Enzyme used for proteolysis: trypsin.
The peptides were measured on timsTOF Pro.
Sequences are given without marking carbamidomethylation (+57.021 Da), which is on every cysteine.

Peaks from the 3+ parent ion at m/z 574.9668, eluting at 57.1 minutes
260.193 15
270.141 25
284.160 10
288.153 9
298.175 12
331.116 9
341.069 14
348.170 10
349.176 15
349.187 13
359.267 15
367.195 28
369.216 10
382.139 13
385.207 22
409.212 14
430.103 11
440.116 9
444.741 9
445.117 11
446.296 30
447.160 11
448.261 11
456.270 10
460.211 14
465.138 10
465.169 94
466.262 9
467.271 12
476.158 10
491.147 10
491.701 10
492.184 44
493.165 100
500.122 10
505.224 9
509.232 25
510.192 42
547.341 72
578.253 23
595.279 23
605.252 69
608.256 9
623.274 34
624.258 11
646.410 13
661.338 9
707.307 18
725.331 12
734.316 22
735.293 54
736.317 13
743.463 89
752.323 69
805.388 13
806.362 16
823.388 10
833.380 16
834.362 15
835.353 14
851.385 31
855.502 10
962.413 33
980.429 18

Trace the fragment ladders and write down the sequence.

The precursor ion at m/z 574.9668 carries charge 3+, so its neutral mass is 1721.879 Da.

y series, read from the C-terminus, beginning at water plus a proton (19.018):
y2 260.193: +241.175 = a gap that may be K + L/I (this step gives no order)
y3 359.267: +99.074 = V
y4 446.296: +87.029 = S
y5 547.341: +101.045 = T
y6 646.410: +99.069 = V
y7 743.463: +97.053 = P
Between the last y ion and the whole peptide (MH+): 979.42 = residues left unassigned

b ladder from the N-terminus, baseline proton = 1.007:
b 510.192: +509.185 = residues left unassigned
b 623.274: +113.082 = L/I
b 752.323: +129.049 = E
b 851.385: +99.062 = V
b 980.429: +129.044 = E

The steps fix [509.185 Da]LEVEPVTSV[241.175 Da], where a mass stands for residues that they leave open. L is written for L/I.

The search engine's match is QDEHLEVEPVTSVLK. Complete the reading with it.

509.185: QDEH, 509.187 by calculation
241.175: LK, 241.179 by calculation
Peptide mass: 1721.884 Da (calculated).

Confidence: high
Fragment assignments:
- 260.193: y2+
- 270.141: int(VTS-H2O)
- 288.153: int(VTS)
- 298.175: int(PVT)
- 359.267: y3+
- 385.207: int(PVTS)
- 446.296: y4+
- 492.184: b4-H2O+
- 493.165: b4-NH3+
- 509.232: int(EHLE)
- 510.192: b4+
- 547.341: y5+
- 595.279: a5+
- 623.274: b5+
- 646.410: y6+
- 735.293: b6-NH3+
- 743.463: y7+
- 752.323: b6+
- 823.388: a7+
- 833.380: b7-H2O+
- 834.362: b7-NH3+
- 851.385: b7+
- 962.413: b8-H2O+
- 980.429: b8+